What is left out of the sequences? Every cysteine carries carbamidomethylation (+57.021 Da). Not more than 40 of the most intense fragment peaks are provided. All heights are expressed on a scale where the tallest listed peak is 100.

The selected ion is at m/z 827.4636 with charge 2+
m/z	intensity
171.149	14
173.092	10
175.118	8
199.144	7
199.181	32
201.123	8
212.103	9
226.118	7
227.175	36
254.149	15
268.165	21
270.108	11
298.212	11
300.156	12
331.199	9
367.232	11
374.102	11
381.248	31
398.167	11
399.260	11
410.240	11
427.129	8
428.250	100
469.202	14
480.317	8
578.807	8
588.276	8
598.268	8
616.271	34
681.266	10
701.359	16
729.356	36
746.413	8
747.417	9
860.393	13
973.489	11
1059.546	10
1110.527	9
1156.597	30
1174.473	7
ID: LLATVPGDQAFIPPSK
Posterior probability: 90%
Monoisotopic mass: 1652.9138 Da
Mass error: -0.7 ppm
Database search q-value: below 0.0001
Species: Cupriavidus metallidurans
Precursor neutral mass: 1652.913 Da
Marked peaks: AT internal = 173.092, a2 = 199.181, TV internal = 201.123, b2 = 227.175, VPG internal = 254.149, PGD internal = 270.108, b3 = 298.212, y3 = 331.199, b4-18 = 381.248, PGDQ internal = 398.167, b4 = 399.260, y4-18 = 410.240, y4 = 428.250, PGDQA internal = 469.202, b5-18 = 480.317, y11^2+ = 578.807, PGDQAF internal = 616.271, y10 = 1059.546, y11 = 1156.597

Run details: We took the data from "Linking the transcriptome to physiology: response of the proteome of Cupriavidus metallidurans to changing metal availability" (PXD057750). The sample was obtained from Cupriavidus metallidurans CH34. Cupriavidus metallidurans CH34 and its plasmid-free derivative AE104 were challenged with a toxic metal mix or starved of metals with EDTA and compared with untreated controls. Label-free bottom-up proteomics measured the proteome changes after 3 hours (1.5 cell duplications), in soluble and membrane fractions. The sample: medium: Tris-buffered mineral salt medium with sodium gluconate. Proteins were digested with trypsin. Instrument: Orbitrap Exploris 480 (fragmentation by HCD).